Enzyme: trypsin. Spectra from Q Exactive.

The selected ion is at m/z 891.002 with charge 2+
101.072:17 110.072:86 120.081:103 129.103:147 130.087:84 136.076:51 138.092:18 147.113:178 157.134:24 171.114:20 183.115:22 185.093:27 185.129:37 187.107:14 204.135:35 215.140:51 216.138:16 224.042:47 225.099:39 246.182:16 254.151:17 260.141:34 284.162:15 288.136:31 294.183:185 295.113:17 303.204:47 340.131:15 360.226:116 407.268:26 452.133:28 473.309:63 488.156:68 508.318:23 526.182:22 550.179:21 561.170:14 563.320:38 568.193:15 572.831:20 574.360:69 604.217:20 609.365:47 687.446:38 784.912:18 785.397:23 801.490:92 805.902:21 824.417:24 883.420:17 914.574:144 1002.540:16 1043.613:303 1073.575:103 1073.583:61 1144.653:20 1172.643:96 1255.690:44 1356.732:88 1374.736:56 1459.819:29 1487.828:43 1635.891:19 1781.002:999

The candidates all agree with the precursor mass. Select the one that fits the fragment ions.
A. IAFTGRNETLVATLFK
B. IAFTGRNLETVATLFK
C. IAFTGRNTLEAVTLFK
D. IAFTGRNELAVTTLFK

Candidate D: IAFTGRNELAVTTLFK. Series b and y, matched ions: 7 for A, 8 for B, 7 for C and 11 for D.

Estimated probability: 0.99
Fragment ions:
| m/z | ion |
|---|---|
| 1781.002 | precursor |
| 294.183 | y2 |
| 147.113 | y1 |
| 129.103 | y1-H2O |
| 120.081 | imm(F) |
| 1073.575 | b10 |
| 1172.643 | b11 |
| 1356.732 | b13-H2O |
| 130.087 | y1-NH3 |
| 1374.736 | b13 |
| 609.365 | y5 |
| 1255.690 | b12-H2O |
| 1487.828 | b14 |
| 185.129 | b2 |
| 407.268 | y3 |
| 157.134 | a2 |
| 508.318 | y4 |
| 1144.653 | a11 |
| 1002.540 | b9 |